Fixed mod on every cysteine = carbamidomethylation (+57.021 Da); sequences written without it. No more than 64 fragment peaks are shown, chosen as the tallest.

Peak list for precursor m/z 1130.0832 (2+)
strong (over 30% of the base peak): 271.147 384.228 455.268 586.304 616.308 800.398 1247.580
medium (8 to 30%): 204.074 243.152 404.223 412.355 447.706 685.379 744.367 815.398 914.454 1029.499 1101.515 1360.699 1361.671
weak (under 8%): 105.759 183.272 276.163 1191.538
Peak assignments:
276.163	y2 +TR
404.223	y3 +Q
616.308	y5 +PD
744.367	y6 +Q
815.398	y7 +A
914.454	y8 +V
1029.499	y9 +D
1247.580	y11 +FA
1360.699	y12 +I
271.147	b2 +[Delta:H(2)C(2)]-ML
384.228	b3 +I
455.268	b4 +A
586.304	b5 +M
685.379	b6 +V
800.398	b7 +D
243.152	a2
Proposed peptide: [Delta:H(2)C(2)]-MLIAMVDVIFADVAQPDQTR
Est. probability: 0.90
Mods: an acetaldehyde adduct on the N-terminus
Explained intensity: 88%
Cleavages seen: 15 of 19
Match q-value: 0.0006
Protein match: rRNA 2'-O-methyltransferase fibrillarin (FBL, P22087)

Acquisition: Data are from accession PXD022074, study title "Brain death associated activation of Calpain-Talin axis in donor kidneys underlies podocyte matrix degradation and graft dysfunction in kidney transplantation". The sample was prepared from Homo sapiens. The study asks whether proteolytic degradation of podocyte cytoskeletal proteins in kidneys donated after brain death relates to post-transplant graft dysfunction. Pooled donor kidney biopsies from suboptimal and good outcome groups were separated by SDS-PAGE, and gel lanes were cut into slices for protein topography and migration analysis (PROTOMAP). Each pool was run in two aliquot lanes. Recorded for this sample: run type: fraction series; material: kidney cortex biopsy, pooled; fraction: gel slice 16. The peptides result from digestion with trypsin. Data acquired on Q Exactive HF.